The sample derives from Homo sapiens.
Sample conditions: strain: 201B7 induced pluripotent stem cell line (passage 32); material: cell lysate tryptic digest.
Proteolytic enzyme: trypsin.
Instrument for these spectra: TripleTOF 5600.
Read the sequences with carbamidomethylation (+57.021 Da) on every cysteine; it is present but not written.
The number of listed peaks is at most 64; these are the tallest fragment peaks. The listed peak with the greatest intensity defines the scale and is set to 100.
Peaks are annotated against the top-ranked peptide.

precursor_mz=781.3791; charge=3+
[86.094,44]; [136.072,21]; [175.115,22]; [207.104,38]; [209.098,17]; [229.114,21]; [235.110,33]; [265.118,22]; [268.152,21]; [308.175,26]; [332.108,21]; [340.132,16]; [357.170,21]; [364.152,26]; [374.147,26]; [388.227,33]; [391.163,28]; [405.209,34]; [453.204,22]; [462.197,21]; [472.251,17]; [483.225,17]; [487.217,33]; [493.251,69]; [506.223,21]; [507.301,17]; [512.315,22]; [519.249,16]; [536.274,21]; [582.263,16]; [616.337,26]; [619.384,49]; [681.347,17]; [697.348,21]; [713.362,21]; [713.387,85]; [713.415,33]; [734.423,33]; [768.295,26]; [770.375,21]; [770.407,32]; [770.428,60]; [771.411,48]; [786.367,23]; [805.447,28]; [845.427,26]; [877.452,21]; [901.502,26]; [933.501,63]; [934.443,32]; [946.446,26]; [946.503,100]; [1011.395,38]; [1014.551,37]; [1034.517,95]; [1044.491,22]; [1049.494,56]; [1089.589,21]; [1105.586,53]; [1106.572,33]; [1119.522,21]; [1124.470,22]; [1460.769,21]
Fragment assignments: y1 +R (175.115); y3 +NV (388.227); y5 +LD (616.337); y6 +P (713.387); y7 +G (770.407); y9 +TY (1034.517); b3 +SFE (364.152); b9 (1011.395); b10 +L (1124.470); y20-NH3^2 (1119.522); int DAFQ (462.197); imm L/I (86.094); imm Y (136.072)
Candidates, best first: {"SFEADAFQDLLATYGPLDNVR": "highly likely"}
Modifications: none | Precursor error: -3.1 ppm | Matched intensity: 24% | Bonds covered: 9 of 20 | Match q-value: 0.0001